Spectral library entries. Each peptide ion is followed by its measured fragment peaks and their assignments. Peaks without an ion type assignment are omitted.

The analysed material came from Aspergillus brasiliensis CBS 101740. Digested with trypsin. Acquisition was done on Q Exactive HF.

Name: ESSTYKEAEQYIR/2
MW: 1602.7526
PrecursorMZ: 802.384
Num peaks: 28
136.076 196 imm(Y)
175.119 212 y1+
189.086 117 a2+
258.109 55 int EQ
286.104 146 b3-H2O+
288.200 54 y2+
292.165 164 int YK
387.151 276 b4-H2O+
405.161 72 b4+
451.264 105 y3+
518.776 213 y8++
579.325 234 y4+
600.302 73 y9++
650.827 103 y10++
685.333 67 y11-H2O++
694.343 162 y11++
708.364 168 y5+
737.863 201 y12++
779.402 607 y6+
793.377 564 prec-H2O++
807.346 83 b7-H2O+
825.361 88 b7+
890.431 83 y7-H2O+
908.445 999 y7+
1036.540 827 y8+
1199.598 409 y9+
1300.637 112 y10+
1387.680 75 y11+
Confidence: almost certain